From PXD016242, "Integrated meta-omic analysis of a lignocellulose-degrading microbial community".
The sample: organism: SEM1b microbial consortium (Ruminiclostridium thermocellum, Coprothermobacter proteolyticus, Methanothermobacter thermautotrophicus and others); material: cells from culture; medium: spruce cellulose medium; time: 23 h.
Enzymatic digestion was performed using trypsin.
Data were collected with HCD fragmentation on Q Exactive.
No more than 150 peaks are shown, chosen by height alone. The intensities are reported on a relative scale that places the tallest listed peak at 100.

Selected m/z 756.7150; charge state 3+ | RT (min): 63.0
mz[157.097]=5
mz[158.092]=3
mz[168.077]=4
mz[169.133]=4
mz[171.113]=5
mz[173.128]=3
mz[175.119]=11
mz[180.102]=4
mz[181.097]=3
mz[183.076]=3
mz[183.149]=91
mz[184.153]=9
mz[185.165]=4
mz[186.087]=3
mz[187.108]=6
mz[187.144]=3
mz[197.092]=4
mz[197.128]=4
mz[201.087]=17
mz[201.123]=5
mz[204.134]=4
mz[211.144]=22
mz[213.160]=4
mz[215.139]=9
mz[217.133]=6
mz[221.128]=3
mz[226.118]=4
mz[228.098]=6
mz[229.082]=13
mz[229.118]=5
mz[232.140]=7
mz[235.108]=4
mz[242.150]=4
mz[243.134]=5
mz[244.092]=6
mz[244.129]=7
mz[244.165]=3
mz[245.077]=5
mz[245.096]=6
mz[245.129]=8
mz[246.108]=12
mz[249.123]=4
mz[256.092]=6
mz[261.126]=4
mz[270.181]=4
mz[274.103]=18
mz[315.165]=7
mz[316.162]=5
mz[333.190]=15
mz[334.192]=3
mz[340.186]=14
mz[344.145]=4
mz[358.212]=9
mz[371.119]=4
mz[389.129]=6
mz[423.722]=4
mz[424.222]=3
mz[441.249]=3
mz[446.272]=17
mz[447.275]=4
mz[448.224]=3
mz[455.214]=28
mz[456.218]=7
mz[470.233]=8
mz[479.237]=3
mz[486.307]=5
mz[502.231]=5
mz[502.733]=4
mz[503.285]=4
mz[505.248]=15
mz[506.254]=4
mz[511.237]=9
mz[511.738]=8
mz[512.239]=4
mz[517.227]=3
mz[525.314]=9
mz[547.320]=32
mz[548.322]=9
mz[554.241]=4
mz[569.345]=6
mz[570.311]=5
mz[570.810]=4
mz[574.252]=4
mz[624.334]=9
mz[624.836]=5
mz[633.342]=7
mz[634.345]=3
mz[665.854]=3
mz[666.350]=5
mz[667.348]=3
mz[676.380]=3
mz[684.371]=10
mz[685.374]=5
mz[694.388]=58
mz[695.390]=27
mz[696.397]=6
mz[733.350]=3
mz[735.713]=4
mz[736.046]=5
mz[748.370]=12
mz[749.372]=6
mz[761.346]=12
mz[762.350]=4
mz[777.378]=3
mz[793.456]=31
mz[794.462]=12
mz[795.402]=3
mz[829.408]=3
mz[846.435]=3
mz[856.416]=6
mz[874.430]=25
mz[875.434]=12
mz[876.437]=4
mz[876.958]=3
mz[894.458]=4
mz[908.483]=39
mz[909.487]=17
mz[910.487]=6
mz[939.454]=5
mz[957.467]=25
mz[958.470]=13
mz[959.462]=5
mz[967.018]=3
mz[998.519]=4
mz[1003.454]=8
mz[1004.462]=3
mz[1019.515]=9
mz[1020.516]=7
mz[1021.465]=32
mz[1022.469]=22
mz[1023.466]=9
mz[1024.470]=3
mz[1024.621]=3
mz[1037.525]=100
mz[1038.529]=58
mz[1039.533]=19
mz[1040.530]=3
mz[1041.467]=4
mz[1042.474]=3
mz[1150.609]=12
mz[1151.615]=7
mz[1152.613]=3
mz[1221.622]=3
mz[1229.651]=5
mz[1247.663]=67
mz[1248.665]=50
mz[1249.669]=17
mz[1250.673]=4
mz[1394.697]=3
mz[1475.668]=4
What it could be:
1) [Carbamidomethyl]-DTDKPFLM[Oxidation]PIEDVFTITGR | toss-up
2) D[Carbamidomethyl]TDKPFLM[Oxidation]PIEDVFTITGR | long shot
Positional isomers that this scan does not fully resolve.
Neutral mass: 2267.123 Da
Assigned peaks (top candidate):
- 158.092: y1-NH3
- 175.119: y1
- 183.149: PI-CO internal
- 184.153: PI-CO internal M+1
- 187.144: TI-CO internal
- 197.128: TI-H2O internal
- 211.144: PI internal
- 215.139: TI internal
- 217.133: PF-CO internal
- 221.128: FT-CO internal
- 232.140: y2
- 243.134: IE internal
- 244.129: DK internal
- 245.077: ED internal
- 245.096: M[Oxidation]P internal
- 245.129: PF internal
- 246.108: a2
- 249.123: FT internal
- 256.092: b2-H2O
- 261.126: LM[Oxidation] internal
- 274.103: b2
- 316.162: y3-NH3
- 333.190: y3
- 334.192: y3 M+1
- 340.186: PIE internal
- 344.145: EDV internal
- 358.212: PFL internal
- 371.119: b3-H2O
- 389.129: b3
- 446.272: y4
- 447.275: y4 M+1
- 455.214: PIED internal
- 456.218: PIED internal M+1
- 486.307: KPFL internal
- 502.231: b8-H2O^2+
- 502.733: b8-H2O^2+ M+1
- 505.248: PFLM[Oxidation] internal
- 506.254: PFLM[Oxidation] internal M+1
- 511.237: b8^2+
- 511.738: b8^2+ M+1
- 512.239: b8^2+ M+2
- 517.227: b4
- 547.320: y5
- 548.322: y5 M+1
- 624.334: y11^2+
- 624.836: y11^2+ M+1
- 676.380: y6-H2O
- 694.388: y6
- 695.390: y6 M+1
- 696.397: y6 M+2
- 733.350: a6
- 761.346: b6
- 762.350: b6 M+1
- 793.456: y7
- 794.462: y7 M+1
- 846.435: a7
- 856.416: b7-H2O
- 874.430: b7
- 875.434: b7 M+1
- 876.437: b7 M+2
- 908.483: y8
- 909.487: y8 M+1
- 910.487: y8 M+2
- 957.467: b8-CH4SO
- 958.470: b8-CH4SO M+1
- 959.462: b16-H2O^2+
- 1003.454: b8-H2O
- 1004.462: b8-H2O M+1
- 1019.515: y9-H2O
- 1020.516: y9-H2O M+1
- 1021.465: b8
- 1022.469: b8 M+1
- 1023.466: b8 M+2
- 1024.470: b8 M+3
- 1037.525: y9
- 1038.529: y9 M+1
- 1039.533: y9 M+2
- 1040.530: y9 M+3
- 1150.609: y10
- 1151.615: y10 M+1
- 1152.613: y10 M+2
- 1229.651: y11-H2O
- 1247.663: y11
- 1248.665: y11 M+1
- 1249.669: y11 M+2
- 1250.673: y11 M+3
- 1394.697: y12
- 1475.668: b12